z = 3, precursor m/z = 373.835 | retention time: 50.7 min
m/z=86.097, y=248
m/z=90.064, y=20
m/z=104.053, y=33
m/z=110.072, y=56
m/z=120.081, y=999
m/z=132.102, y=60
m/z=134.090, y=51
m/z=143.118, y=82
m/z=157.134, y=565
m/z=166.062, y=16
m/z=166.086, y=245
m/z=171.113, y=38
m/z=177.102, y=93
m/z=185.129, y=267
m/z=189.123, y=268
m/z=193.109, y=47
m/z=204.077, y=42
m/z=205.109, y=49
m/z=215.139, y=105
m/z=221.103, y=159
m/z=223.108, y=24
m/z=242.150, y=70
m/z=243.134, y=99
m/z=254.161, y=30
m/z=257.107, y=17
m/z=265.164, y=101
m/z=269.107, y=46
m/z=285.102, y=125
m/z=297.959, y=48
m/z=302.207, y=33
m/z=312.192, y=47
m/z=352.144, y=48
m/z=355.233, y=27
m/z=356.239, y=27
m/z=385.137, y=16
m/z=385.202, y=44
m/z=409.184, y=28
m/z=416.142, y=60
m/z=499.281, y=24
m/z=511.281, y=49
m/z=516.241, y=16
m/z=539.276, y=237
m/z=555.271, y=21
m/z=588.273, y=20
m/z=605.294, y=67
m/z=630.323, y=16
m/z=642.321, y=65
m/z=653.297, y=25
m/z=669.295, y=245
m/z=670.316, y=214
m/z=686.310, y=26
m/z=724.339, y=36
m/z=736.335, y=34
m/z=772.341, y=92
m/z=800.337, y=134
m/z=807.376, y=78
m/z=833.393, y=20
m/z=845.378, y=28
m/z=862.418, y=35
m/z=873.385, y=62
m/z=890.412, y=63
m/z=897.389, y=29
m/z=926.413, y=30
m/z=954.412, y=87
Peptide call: M(ox)HMPRMPGF
Reliability: tentative, 50%
Other contenders: MHM(ox)PRMPGF, tentative, 45%
Neutral mass: 1118.483 Da
Peak assignments (first sequence):
y1	166.086
y2	223.108
b2	285.102
b3	416.142
b5	669.295
b6	800.337
b7	897.389
b8	954.412
b2-CH4SO	221.103
b3-CH4SO	352.144
b5-CH4SO	605.294
b6-CH4SO	736.335
b7-CH4SO	833.393
b8-CH4SO	890.412
a2	257.107
a6	772.341
a8	926.413
internal MPR	385.202
internal MPRM	516.241
internal PRMPG	539.276
imm. M	104.053
imm. H	110.072
imm. F	120.081

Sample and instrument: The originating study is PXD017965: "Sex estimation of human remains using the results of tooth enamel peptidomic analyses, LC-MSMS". Taxon: Homo sapiens. Enamel etched with 1.5 M HCl (three 4-min or one 10-min incubation), dried, desalted on SDB-XC StageTips; nanoLC on 50 cm C18 column, Q Exactive Plus, data-dependent HCD MS/MS. The peptides were not produced by a protease digestion step.